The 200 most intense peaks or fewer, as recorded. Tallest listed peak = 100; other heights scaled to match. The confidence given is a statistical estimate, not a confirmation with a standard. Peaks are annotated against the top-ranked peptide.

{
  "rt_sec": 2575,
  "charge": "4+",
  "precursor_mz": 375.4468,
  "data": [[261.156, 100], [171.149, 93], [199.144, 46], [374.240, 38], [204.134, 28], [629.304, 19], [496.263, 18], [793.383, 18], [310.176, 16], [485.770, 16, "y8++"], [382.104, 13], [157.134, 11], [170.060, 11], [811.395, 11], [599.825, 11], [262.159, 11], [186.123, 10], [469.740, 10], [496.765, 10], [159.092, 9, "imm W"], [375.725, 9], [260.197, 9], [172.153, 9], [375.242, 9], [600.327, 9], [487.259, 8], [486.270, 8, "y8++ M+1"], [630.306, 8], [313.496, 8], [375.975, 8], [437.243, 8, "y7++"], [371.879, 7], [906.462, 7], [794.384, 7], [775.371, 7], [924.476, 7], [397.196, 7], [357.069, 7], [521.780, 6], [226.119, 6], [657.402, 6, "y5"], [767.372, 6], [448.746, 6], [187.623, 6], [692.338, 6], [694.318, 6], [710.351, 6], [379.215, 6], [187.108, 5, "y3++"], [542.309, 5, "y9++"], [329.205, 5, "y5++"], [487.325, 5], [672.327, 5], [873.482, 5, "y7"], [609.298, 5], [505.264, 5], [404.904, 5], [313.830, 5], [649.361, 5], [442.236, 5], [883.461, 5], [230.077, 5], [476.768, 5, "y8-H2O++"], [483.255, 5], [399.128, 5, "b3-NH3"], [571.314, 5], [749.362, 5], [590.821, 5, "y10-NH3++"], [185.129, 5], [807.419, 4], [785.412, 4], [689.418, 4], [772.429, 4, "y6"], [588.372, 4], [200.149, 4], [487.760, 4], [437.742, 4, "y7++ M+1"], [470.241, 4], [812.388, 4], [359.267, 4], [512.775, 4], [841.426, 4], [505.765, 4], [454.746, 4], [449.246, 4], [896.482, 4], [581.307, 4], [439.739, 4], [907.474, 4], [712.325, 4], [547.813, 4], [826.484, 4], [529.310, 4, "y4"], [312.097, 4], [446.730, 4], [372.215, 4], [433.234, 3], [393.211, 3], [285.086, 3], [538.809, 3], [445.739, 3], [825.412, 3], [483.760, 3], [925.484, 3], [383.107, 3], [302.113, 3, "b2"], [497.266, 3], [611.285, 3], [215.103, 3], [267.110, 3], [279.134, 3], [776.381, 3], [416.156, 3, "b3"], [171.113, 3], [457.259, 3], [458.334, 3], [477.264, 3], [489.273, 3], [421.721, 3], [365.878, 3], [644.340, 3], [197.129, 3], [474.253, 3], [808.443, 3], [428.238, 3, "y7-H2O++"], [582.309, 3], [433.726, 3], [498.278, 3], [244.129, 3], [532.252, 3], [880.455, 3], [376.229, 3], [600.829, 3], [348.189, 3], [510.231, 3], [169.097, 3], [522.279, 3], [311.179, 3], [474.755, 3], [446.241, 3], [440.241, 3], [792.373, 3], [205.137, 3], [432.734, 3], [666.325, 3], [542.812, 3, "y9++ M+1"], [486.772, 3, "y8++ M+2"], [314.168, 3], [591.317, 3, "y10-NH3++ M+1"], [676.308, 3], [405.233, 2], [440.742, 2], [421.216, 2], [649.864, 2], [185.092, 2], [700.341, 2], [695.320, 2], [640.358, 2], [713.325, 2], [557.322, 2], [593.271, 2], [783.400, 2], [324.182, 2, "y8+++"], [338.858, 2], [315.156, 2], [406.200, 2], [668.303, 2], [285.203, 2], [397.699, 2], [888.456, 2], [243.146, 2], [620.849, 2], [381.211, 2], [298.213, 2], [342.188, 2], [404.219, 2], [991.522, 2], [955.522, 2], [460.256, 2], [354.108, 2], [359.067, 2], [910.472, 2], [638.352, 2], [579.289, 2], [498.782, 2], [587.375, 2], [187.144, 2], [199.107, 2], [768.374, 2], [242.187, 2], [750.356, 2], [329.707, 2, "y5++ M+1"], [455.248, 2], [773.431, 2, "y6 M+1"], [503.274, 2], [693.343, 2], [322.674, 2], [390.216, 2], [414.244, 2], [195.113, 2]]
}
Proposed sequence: WDNLPTDKRPEK
Probability correct: 90%
PTMs: none
Molecular formula: C66H103N19O21
Precursor error: +0.3 ppm
Backbone bonds with an ion: 8 of 11
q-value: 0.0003
Organism: Aquifex aeolicus
Precursor neutral mass: 1497.758 Da

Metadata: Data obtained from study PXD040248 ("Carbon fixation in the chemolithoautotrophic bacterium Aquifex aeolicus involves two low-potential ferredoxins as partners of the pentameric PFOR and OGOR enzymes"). Sample source (organism): Aquifex aeolicus. Conditions of this sample: strain: VF5; material: cells; medium: SME mineral medium with H2/CO2 and thiosulfate; time: late exponential phase; extract: soluble fraction. The sample was digested using trypsin. Recorded with HCD fragmentation (instrument: Q Exactive).